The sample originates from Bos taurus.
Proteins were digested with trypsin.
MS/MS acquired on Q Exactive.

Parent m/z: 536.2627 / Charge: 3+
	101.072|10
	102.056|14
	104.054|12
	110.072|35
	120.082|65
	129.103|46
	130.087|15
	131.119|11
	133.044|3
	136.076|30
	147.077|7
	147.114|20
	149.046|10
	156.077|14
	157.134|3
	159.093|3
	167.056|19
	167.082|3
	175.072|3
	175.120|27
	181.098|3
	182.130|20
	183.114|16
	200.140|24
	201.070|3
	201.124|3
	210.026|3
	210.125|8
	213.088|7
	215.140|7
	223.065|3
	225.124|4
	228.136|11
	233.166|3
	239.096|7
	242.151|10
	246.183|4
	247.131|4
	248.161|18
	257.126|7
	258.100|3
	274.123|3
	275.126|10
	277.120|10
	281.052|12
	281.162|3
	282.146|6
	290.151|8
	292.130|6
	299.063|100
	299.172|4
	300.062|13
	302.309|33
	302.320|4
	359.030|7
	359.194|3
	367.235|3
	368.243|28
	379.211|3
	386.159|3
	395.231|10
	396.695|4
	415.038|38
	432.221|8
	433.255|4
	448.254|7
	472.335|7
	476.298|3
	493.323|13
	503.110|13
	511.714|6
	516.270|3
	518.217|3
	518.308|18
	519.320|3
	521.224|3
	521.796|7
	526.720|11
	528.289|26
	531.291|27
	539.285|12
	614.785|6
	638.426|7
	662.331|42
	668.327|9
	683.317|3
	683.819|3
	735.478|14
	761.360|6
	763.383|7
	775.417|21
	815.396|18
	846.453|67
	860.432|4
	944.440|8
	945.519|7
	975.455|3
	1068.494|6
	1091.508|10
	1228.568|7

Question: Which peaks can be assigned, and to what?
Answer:
147.114 y1 +K
248.161 y2 +T
539.285 y4 +YQ
668.327 y5 +E
815.396 y6 +F
944.440 y7 +E
1091.508 y8 +F
1228.568 y9 +H
614.785 y9^2
683.317 y10^2 +H
242.151 b2 +LQ
379.211 b3 +H
516.270 b4 +H
396.695 b6^2 +FE
1068.494 b8 +FE
129.103 y1-H2O
130.087 y1-NH3
359.194 y3-NH3
225.124 b2-NH3
101.072 imm Q
102.056 imm E
110.072 imm H
120.082 imm F
136.076 imm Y
683.819 y10^2 iso1

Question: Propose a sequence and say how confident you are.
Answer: LQHHFEFEYQTK (99%)